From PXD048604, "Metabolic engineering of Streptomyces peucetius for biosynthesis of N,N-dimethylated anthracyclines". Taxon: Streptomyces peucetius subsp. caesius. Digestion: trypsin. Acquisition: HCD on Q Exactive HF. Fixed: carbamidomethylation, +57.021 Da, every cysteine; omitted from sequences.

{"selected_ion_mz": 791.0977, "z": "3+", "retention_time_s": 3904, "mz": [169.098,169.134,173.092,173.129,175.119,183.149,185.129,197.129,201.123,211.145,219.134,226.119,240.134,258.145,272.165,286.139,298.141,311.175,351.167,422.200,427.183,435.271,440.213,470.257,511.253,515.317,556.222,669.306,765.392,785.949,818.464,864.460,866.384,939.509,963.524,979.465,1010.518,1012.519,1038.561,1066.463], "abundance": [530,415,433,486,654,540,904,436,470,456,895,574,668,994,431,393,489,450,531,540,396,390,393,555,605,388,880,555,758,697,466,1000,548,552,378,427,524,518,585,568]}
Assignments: 175.12 -> y1, 435.27 -> y3, 765.39 -> y7, 864.46 -> y8, 963.52 -> y9, 939.51 -> b10, 470.26 -> b10^2+, 1038.56 -> b11, 240.13 -> int VSA-H2O, 258.15 -> int VSA, 286.14 -> int GDI
Plausible peptides:
  VRVVDGAGNAVLEQVVSAGDIFR | 0.90
Mods: none
Elemental formula: C103H171N31O33
Share of listed intensity explained: 31%
Cleavages seen: 7 of 22
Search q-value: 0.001